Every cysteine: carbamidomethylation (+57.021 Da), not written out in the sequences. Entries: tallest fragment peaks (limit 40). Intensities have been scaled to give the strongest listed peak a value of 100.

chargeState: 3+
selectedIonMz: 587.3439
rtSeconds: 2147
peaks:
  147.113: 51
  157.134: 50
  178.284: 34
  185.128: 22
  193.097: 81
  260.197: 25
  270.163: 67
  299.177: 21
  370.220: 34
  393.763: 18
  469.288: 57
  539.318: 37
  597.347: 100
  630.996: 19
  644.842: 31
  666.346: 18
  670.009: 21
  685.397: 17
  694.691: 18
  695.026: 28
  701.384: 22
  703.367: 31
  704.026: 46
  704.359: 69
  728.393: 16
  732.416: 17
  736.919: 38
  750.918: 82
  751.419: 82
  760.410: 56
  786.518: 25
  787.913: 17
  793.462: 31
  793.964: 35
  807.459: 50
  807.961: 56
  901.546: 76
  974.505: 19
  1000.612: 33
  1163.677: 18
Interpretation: RGGVVQYVDASRIVIK
Estimated confidence: confident
Modified residues: none; Formula: C78H134N24O22; Theoretical neutral mass: 1759.0105 Da; Mass error: -0.3 ppm; Matched intensity: 60%; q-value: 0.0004; Source protein: DNA-directed RNA polymerase subunit beta (rpoB, P0A8V4); Species: Escherichia coli; Precursor neutral mass: 1759.010 Da; Residues whose order the peaks leave open: R1-V4, A10-R12
Explained peaks:
- 147.113: y1
- 260.197: y2
- 299.177: b6^2
- 370.220: b4
- 393.763: y7^2
- 469.288: b5
- 597.347: b6
- 644.842: b12^2
- 701.384: b13^2
- 732.416: a7
- 750.918: b14^2
- 751.419: b14^2 iso1
- 760.410: b7
- 786.518: y7
- 793.462: y15-H2O^2
- 793.964: y15-H2O^2 iso1
- 807.459: b15^2
- 807.961: b15^2 iso1
- 901.546: y8
- 974.505: b9
- 1000.612: y9
- 1163.677: y10

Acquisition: The origin of the sample is Escherichia coli. Sample conditions: run type: fraction series; strain: K12; material: affinity pull-down eluate from cell lysate; genotype: SPA-tagged yacL; treatment: anti-FLAG pull-down, bait YacL; extract: sulfo-SDA crosslinked tryptic peptides, peptide size exclusion fraction; fraction: SEC fraction 09. Digestion protease: trypsin. The experiment used Orbitrap Fusion Lumos as its mass spectrometer.